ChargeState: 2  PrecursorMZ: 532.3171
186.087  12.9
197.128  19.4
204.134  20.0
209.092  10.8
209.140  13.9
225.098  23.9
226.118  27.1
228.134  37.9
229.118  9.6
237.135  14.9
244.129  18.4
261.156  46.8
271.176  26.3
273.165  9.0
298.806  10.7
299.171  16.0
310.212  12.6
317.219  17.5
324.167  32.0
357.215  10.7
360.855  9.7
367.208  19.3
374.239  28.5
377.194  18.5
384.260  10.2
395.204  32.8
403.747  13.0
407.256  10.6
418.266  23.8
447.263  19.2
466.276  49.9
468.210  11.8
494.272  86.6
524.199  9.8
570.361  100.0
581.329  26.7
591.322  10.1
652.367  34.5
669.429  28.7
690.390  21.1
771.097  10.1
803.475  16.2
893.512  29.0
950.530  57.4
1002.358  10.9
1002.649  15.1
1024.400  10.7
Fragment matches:
  197.128 VP internal
  209.140 HV-CO internal
  225.098 SH internal
  228.134 LN internal
  237.135 HV internal
  244.129 y2-NH3
  261.156 y2
  310.212 PVL internal
  324.167 SHV internal
  357.215 y3-NH3
  367.208 a4
  374.239 y3
  377.194 b4-H2O
  395.204 b4
  403.747 y7 2+
  447.263 y8 2+
  466.276 a5
  494.272 b5
  570.361 y5
  591.322 b6
  669.429 y6
  690.390 b7
  803.475 b8
  893.512 y8
Top candidate: GLSHVPVLNK
Est. probability: 99%
Other candidates: none close
Modified residues: none | Precursor mass error: +1.0 ppm | Share of listed intensity explained: 64% | Backbone bonds with an ion: 7 of 9 | Observed mass: 1062.620 Da | Specificity: one end was not made by the enzyme | Residues whose order the peaks leave open: G1-L2, N9-K10

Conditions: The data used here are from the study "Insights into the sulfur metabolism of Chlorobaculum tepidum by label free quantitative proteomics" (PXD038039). Derived from Chlorobaculum tepidum TLS. Protease: trypsin. Peptide fragmentation: HCD.